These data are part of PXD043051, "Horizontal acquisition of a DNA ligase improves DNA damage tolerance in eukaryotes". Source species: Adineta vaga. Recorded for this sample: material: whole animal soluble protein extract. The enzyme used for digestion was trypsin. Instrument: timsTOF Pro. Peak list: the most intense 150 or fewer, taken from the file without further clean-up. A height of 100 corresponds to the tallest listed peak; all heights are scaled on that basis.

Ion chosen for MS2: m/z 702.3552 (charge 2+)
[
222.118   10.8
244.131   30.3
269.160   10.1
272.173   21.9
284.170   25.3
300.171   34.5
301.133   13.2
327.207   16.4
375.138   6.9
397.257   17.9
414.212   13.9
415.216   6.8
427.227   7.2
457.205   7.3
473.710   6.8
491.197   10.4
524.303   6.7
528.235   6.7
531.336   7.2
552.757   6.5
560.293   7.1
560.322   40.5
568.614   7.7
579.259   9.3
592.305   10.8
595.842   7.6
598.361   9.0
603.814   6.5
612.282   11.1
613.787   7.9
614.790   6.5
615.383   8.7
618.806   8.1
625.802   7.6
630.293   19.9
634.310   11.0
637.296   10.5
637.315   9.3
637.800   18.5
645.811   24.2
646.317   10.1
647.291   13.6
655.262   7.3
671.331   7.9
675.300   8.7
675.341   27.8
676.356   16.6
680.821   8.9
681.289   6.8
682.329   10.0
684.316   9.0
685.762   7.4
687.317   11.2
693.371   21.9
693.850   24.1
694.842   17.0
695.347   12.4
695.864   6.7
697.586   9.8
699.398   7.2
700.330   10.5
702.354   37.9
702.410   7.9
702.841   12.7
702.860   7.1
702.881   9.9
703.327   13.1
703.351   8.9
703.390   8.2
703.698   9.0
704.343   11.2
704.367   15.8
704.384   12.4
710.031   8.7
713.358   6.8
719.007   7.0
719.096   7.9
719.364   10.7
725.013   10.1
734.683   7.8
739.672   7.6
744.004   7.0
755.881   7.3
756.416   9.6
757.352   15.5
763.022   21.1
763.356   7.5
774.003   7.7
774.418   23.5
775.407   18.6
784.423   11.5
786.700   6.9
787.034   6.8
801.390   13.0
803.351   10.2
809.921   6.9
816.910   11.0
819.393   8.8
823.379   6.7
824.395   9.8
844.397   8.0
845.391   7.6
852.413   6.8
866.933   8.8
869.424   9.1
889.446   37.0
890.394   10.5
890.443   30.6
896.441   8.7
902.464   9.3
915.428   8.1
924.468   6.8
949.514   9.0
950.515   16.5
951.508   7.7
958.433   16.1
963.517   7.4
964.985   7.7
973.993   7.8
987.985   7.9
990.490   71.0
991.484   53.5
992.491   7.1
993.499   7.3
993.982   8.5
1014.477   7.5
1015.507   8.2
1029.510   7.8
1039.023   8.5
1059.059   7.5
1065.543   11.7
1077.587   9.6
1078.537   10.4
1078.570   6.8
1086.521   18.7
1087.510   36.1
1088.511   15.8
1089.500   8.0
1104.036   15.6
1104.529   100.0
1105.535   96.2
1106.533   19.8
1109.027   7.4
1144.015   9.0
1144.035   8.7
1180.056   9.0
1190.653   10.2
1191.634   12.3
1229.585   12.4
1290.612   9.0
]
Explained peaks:
y2	284.17
y3	397.26
y4	560.32
y5	675.34
y6	774.42
y7	889.45
y8	990.49
y9	1104.53
y10	1290.61
y10 2+	645.81
b2	300.17
b3	414.21
b5	630.29
b7	844.40
y6-H2O	756.42
y9-H2O	1086.52
y9-NH3	1087.51
y10-NH3 2+	637.30
b5-H2O	612.28
a2	272.17
p-NH3 2+	693.85
p 2+	702.35
b3 13C	415.22
y10 2+ 13C	646.32
p 2+ 13C	702.86
y7 13C	890.44
y9-NH3 13C	1088.51
y9 13C	1105.54
y9 13C2	1106.53
Peptide: LWNTDVDYIHK
Reliability: 0.99
Lower-ranked matches: none
PTMs: none | Formula: C65H94N16O19 | Theoretical neutral mass: 1402.6881 Da | Precursor error: +5.5 ppm | Share of listed intensity explained: 40% | Bond coverage: 9 of 10 | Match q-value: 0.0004 | Neutral mass: 1402.696 Da | Order not fixed by the main ion series: H10-K11